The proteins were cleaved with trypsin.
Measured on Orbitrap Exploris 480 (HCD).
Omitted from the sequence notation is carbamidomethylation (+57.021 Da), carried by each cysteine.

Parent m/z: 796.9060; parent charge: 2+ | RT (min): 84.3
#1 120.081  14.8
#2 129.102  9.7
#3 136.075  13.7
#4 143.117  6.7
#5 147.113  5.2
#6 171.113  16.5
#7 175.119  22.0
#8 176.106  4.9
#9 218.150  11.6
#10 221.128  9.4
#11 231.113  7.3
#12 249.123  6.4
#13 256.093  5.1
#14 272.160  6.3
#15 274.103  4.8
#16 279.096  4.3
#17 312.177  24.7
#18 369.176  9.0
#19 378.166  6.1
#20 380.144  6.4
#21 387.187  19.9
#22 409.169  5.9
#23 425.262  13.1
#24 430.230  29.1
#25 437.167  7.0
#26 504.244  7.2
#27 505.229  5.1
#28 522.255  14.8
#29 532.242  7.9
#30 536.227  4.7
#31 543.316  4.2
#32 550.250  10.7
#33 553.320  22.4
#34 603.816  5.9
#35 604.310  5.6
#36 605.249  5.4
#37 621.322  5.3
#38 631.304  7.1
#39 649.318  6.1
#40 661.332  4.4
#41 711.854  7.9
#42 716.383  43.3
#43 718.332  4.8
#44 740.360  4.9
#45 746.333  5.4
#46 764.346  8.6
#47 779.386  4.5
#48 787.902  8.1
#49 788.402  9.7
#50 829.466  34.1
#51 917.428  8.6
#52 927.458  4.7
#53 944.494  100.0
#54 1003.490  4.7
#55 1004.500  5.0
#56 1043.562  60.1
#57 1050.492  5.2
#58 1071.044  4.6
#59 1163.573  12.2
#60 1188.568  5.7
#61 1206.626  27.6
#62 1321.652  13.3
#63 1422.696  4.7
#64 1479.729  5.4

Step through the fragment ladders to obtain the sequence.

The precursor has m/z 796.9060 and charge 2+, which gives a neutral mass of 1591.797 Da.

y ladder, starting at 19.018 for water plus a proton, read from the C-terminus:
y1 175.119: +156.101 = R
y2 312.177: +137.058 = H
y3 425.262: +113.085 = L/I
y4 553.320: +128.058 = Q
y5 716.383: +163.063 = Y
y6 829.466: +113.083 = L/I
y7 944.494: +115.028 = D
y8 1043.562: +99.068 = V
y9 1206.626: +163.064 = Y
y10 1321.652: +115.026 = D
y11 1422.696: +101.044 = T
y12 1479.729: +57.033 = G
MH+ - last y ion: 113.08 = L/I

From a start of one proton (1.007), the b ions read from the N-terminal end:
b2 171.113: +170.106 = a gap that may be A + V, or G + L/I (this step gives no order)
b3 272.160: +101.047 = T
b4 387.187: +115.027 = D
b5 550.250: +163.063 = Y
b6 649.318: +99.068 = V
b7 764.346: +115.028 = D

matched_peptide = LGTDYVDLYQIHR; calculated_mass = 1591.799 Da. The masses do not tell L from I, so that choice is not read from the ladders.

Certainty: firm, 99%
Peak assignments: 175.119 [y1] | 312.177 [y2] | 425.262 [y3] | 553.320 [y4] | 716.383 [y5] | 829.466 [y6] | 944.494 [y7] | 1043.562 [y8] | 1206.626 [y9] | 603.816 [y9 2+] | 1321.652 [y10] | 661.332 [y10 2+] | 1422.696 [y11] | 711.854 [y11 2+] | 1479.729 [y12] | 740.360 [y12 2+] | 171.113 [b2] | 272.160 [b3] | 387.187 [b4] | 550.250 [b5] | 649.318 [b6] | 764.346 [b7] | 369.176 [b4-H2O] | 532.242 [b5-H2O] | 631.304 [b6-H2O] | 746.333 [b7-H2O] | 143.117 [a2] | 522.255 [a5] | 621.322 [a6] | 787.902 [precursor-H2O 2+] | 256.093 [int. GTD-H2O] | 274.103 [int. GTD] | 279.096 [int. DY] | 378.166 [int. DYV] | 380.144 [int. TDY] | 437.167 [int. GTDY] | 136.075 [Imm-Y] | 788.402 [precursor-H2O 2+ M+1]
Another precursor seems to contribute: FTAGVQALGVKEDGVGAAIDDNNK (3+), giving 147.113 [y1] | 249.123 [b2] | 604.310 [b6] | 605.249 [y5] | 718.332 [y6] | 917.428 [y9]